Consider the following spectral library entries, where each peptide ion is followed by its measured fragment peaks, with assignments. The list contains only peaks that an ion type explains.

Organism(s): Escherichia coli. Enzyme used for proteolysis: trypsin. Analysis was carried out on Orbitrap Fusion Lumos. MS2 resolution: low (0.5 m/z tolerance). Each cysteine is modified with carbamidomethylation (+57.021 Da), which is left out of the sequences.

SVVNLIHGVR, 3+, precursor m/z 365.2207
809.32   28 (y7 isotope)
808.40   74 (y7)
695.37   60 (y6 isotope)
694.38   104 (y6)
582.34   63 (y5 isotope)
581.35   212 (y5)
469.12   90 (y4 isotope)
468.21   381 (y4)
451.18   121 (y4-17 or b9-18(2+))
402.22   95 (b8-17(2+) or b8-18(2+))
331.20   243 (y3)
234.62   195 (y4(2+))
187.09   101 (b2)
175.10   220 (y1)
169.06   111 (b2-18)
159.10   999 (a2)
110.09   323 (immonium H)
How sure: 99%

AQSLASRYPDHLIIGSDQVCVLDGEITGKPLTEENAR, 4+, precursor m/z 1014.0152
1742.71   115 (y16)
1630.72   137 (y15 isotope)
1629.74   114 (y15)
1514.70   288 (y14)
1340.59   119 (b12 isotope)
1339.63   404 (b12)
1329.71   100 (y12 isotope)
1328.68   134 (y12)
1227.52   177 (b11 isotope)
1226.52   193 (b11)
1215.59   931 (y11)
1115.53   146 (y10 isotope)
1114.51   250 (y10)
1089.41   675 (b10)
1017.53   110 (b19-18(2+))
977.26   104 (b18(2+))
930.33   472 (y8 isotope)
929.42   999 (y8)
877.30   144 (b8)
832.42   114 (y7)
727.34   206 (b13(2+))
719.34   149 (y6)
714.29   138 (b7)
618.19   95 (y5)
613.77   468 (b11(2+))
600.31   255 (y5-18)
489.24   248 (y4)
471.18   91 (b5)
400.24   91 (b4)
382.14   92 (b4-18)
360.17   199 (y3)
343.12   122 (y3-17)
287.19   198 (b3)
269.06   170 (b3-18)
229.08   130 (y2-17)
200.17   368 (b2)
183.10   368 (b2-17)
175.06   165 (y1)
How sure: 99%

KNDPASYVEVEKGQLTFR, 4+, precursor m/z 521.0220
849.42   176 (y7)
721.36   708 (y6)
613.21   204 (b6)
604.14   195 (y10(2+))
536.17   210 (y4)
503.18   431 (b9(2+))
455.21   202 (b4)
425.24   272 (y7(2+))
358.15   301 (b3)
341.12   276 (b3-17)
322.02   219 (y2)
304.22   245 (y2-18)
225.07   250 (b2-18)
215.14   215 (a2)
175.10   826 (y1)
157.16   725 (y1-18)
136.15   999 (immonium Y)
How sure: 99%

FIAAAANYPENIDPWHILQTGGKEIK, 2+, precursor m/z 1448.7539
1621.81   83 (y14)
1506.72   999 (y13)
1409.68   68 (y12)
1247.57   98 (a12 or y22(2+))
1224.61   71 (y11 isotope)
1223.56   179 (y11)
1087.61   71 (y10 isotope)
1086.64   187 (y10)
974.51   72 (y9 isotope)
973.46   291 (y9)
843.42   99 (y8-17)
822.32   84 (b8)
732.42   232 (y7)
715.24   63 (y7-18 isotope)
714.35   137 (y7-18)
642.32   83 (b7-17)
631.30   118 (y6 or a7)
614.25   65 (y6-17)
545.21   115 (b6)
517.29   123 (y4)
500.20   141 (y4-17)
474.25   212 (b5)
446.34   125 (a5)
403.22   336 (b4)
389.24   62 (y3)
375.18   101 (a4)
371.24   83 (y3-18)
332.14   432 (b3)
261.13   329 (b2)
233.19   417 (a2)
How sure: 99%

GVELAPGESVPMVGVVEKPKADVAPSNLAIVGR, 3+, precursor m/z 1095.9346
1864.87   87 (y18 isotope)
1863.92   114 (y18)
1636.80   139 (y16 isotope)
1635.81   126 (y16)
1507.73   999 (y15)
1490.69   67 (y15-17)
1410.63   55 (y14)
1283.61   54 (y13 isotope)
1282.67   112 (y13)
1211.57   131 (y12)
998.41   67 (y10 isotope)
997.49   142 (y10)
927.39   130 (y9 isotope)
926.48   180 (y9)
840.34   54 (b9)
453.24   50 (b5-18 isotope)
452.19   149 (b5-18)
444.19   43 (y4)
442.24   228 (a5)
399.21   93 (b4)
371.19   237 (a4)
331.23   58 (y3)
286.17   417 (b3)
284.16   291 (b6(2+))
175.15   69 (y1)
157.08   356 (b2)
How sure: 99%